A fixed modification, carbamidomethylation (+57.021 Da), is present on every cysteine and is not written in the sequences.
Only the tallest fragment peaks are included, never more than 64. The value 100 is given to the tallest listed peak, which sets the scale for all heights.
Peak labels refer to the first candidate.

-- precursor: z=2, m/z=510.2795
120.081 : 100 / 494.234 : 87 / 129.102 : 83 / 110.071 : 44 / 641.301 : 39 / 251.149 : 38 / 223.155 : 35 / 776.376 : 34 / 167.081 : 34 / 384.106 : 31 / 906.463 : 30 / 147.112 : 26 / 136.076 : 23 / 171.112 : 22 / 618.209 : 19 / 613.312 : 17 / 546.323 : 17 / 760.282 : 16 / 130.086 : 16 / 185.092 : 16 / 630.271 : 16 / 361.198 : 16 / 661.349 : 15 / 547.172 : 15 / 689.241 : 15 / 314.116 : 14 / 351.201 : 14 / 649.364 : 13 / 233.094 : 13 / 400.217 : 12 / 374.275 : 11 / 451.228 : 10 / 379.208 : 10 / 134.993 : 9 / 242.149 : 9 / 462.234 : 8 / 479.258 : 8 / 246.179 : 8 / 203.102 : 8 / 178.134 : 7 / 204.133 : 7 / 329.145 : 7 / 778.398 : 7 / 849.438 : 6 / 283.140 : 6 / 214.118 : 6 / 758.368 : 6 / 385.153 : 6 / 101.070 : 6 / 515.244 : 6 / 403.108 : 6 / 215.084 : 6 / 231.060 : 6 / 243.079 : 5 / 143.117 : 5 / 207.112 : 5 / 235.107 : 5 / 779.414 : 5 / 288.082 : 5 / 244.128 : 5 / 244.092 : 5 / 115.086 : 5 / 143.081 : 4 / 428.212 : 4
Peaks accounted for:
m/z 147.11: y1
m/z 204.13: y2
m/z 351.20: y3
m/z 479.26: y4
m/z 649.36: y6
m/z 778.40: y7
m/z 849.44: y8
m/z 906.46: y9
m/z 171.11: b2
m/z 242.15: b3
m/z 129.10: y1-H2O
m/z 130.09: y1-NH3
m/z 462.23: y4-NH3
m/z 143.12: a2
m/z 329.15: int GAEA
m/z 428.21: int EAVQ
m/z 101.07: immonium Q
m/z 120.08: immonium F
Plausible peptides:
- IGAEAVQFGK - 99%
PTMs: none
Formula: C46H74N12O14
Intensity explained: 34%
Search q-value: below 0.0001
Protein: Alcohol dehydrogenase iron-type/glycerol dehydrogenase GldA domain-containing protein (HMPREF9195_00944, A0AA87NMD1)
Protein positions: 22-31
Neutral mass: 1018.544 Da
Order not shown by the fragments: A5-V6
Likely also present: HIQDFLDDGDKVK, 3+, precursor 510.59. Ions: y2 246.18, b2 251.15, y3 374.28, b3 379.21, b4 494.23, y5 546.32, b5 641.30, y6 661.35, y7 776.38

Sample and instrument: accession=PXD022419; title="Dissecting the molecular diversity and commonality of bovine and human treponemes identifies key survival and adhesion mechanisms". Cell pellets lysed in SDS/DTT with heating and sonication, FASP digestion with trypsin, desalted; nanoLC on a 50 cm C18 column with a 90 min gradient; Q Exactive data-dependent top-10 HCD. Proteolysis: trypsin. The experiment used Q Exactive as its mass spectrometer.